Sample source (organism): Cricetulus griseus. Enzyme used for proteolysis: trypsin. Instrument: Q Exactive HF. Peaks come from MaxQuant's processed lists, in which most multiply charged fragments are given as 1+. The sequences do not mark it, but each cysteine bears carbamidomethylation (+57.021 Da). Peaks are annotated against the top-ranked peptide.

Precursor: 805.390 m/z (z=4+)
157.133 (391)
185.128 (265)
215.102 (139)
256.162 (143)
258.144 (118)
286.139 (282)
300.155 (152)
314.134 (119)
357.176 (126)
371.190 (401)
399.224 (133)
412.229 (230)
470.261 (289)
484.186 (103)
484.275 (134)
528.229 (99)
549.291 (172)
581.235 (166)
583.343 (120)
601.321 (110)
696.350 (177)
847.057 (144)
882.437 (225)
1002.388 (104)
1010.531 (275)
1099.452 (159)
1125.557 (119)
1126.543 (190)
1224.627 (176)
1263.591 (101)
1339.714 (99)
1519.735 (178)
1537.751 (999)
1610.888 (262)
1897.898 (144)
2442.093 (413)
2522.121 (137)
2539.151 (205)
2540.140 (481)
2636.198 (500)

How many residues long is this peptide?
28 residues in total.

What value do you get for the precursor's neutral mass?
From (m/z − 1.00728) × 4 we get 3217.531 Da.

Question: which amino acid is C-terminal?
Lysine, written K.

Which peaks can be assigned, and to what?
157.13: a2+, 185.13: b2+, 215.10: internal-VD, 258.14: y2-NH3+, 286.14: internal-VDA, 300.16: internal-DAL, 314.13: internal-PTD, 399.22: b4+, 412.23: y3+, 470.26: b5+, 484.19: internal-PPCE, 528.23: internal-PTDVD, 549.29: y4+, 581.24: internal-PPPCE, 583.34: b6+, 696.35: y5+, 847.06: y21+++, 882.44: y6+, 1010.53: y7+, 1125.56: y8+, 1224.63: y9+, 1519.74: y12-H2O+, 1537.75: y12+, 1897.90: y15+, 2442.09: y20+, 2522.12: y21-NH3+, 2539.15: y21+, 2540.14: y21+ isotope, 2636.20: y22+

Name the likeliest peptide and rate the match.
AIVDALPPPCESACSLPTDVDKWFHHQK (prob. 98%)

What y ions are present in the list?
y3, y4, y5, y6, y7, y8, y9, y12, y15, y20, y21 and y22.